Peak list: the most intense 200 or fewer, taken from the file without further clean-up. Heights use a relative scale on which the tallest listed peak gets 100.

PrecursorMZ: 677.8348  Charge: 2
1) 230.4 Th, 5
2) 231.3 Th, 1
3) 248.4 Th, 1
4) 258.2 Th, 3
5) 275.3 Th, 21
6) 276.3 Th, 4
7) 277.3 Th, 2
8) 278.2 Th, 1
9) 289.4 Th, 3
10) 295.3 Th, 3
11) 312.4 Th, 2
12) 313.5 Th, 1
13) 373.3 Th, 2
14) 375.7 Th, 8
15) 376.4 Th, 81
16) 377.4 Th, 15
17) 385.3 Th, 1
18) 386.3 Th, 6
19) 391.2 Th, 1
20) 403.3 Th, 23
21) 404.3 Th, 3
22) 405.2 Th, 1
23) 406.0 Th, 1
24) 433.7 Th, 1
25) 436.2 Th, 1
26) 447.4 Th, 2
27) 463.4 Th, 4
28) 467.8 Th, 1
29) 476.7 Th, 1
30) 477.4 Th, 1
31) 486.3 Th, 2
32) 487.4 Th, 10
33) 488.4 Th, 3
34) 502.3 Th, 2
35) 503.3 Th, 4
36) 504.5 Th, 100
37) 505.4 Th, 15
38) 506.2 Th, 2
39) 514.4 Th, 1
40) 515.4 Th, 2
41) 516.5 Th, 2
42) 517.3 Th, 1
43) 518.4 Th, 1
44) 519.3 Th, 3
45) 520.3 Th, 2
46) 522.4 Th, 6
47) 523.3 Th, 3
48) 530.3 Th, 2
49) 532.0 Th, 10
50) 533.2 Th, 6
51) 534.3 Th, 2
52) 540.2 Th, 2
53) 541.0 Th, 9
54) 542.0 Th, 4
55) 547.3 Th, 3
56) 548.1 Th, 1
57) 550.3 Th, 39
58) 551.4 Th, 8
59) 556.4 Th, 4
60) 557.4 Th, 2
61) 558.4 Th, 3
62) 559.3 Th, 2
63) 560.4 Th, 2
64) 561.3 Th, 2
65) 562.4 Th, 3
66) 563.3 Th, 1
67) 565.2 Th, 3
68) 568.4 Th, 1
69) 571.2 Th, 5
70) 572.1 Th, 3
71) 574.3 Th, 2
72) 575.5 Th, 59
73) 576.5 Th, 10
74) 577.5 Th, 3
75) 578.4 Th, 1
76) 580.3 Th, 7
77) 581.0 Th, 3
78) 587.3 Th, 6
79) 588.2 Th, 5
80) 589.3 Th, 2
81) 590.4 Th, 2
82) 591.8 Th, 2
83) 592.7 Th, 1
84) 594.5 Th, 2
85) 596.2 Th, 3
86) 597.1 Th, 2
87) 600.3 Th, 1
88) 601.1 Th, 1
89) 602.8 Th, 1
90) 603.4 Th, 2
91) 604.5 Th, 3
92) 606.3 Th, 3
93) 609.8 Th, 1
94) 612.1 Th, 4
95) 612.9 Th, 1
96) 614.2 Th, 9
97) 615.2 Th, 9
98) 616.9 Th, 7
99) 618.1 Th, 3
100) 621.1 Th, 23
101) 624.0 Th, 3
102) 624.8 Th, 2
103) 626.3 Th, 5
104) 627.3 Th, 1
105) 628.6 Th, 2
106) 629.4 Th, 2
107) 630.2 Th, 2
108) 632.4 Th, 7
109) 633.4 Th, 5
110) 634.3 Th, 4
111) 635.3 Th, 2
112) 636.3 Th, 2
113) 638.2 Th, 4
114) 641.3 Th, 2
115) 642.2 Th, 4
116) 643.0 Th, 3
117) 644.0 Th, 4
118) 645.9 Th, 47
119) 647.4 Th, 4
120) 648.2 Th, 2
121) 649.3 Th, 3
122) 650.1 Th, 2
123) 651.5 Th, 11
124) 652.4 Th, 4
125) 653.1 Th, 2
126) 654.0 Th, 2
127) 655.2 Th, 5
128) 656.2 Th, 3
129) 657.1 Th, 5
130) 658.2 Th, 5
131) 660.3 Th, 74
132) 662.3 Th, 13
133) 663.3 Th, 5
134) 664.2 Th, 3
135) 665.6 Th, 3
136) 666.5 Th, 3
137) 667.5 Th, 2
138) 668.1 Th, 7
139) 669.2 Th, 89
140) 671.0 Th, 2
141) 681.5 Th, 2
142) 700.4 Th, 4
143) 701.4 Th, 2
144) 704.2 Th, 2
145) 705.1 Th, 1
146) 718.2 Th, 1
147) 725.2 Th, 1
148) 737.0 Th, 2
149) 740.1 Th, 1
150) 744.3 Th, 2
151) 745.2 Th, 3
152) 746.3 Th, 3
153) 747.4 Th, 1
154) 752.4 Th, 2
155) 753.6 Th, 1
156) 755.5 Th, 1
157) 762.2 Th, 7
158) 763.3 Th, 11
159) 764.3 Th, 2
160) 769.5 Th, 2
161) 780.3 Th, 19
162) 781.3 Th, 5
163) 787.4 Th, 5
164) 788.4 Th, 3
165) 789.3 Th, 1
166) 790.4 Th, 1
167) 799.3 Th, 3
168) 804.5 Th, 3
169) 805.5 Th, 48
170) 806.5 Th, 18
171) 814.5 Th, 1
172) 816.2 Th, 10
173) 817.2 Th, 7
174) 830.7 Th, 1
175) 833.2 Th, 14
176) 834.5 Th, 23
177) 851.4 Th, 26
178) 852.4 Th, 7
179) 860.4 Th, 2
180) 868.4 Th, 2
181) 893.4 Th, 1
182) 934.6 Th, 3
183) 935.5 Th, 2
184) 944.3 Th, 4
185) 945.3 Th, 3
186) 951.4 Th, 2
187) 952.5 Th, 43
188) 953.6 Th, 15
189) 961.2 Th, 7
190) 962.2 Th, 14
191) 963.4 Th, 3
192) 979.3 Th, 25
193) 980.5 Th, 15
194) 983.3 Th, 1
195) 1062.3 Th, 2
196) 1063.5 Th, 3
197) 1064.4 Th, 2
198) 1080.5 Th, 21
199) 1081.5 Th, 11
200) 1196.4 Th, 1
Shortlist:
1) NC(+57.02)QFETAQK(+229.16): 0.99
Elemental formula: C54[13C]4H92N15[15N]O19S
Monoisotopic mass: 1353.6550 Da
Share of listed intensity explained: 58%
Backbone bonds with an ion: 7 of 8
Protein match: Disintegrin and metalloproteinase domain-containing protein 17 (Adam17, Q9Z0F8)
Neutral mass: 1353.655 Da
Residues the ladder does not order: E5-T6
Peak identities:
b2-NH3: 258.2
b2: 275.3
y1: 376.4
y1 isotope: 377.4
b3: 403.3
b3 isotope: 404.3
y2-NH3: 487.4
y2-NH3 isotope: 488.4
y2: 504.5
y2 isotope: 505.4
y7-H2O++ or b4-H2O: 532.0
y7++: 541.0
b4: 550.3
b4 isotope: 551.4
y3: 575.5
y3 isotope: 576.5
y8++: 621.1
b5-NH3: 662.3
b5-NH3 isotope: 663.3
parent-H2O++: 669.2
b6-NH3: 763.3
b6-NH3 isotope: 764.3
b6: 780.3
b6 isotope: 781.3
y5: 805.5
y5 isotope: 806.5
b7-NH3: 834.5
b7: 851.4
b7 isotope: 852.4
y6-H2O: 934.6
y6-H2O isotope: 935.5
y6: 952.5
y6 isotope: 953.6
b8: 979.3
b8 isotope: 980.5
y7: 1080.5
y7 isotope: 1081.5

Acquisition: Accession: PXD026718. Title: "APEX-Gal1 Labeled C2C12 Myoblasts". The biological source of the sample is Mus musculus. Conditions of this sample: strain: C2C12; material: myoblast cells; treatment: APEX-galectin-1 proximity labeling; extract: streptavidin enrichment of biotinylated proteins. Protease: trypsin. Fragmentation by CID; spectra measured on Orbitrap Fusion. Fragment tolerance: 0.5 m/z.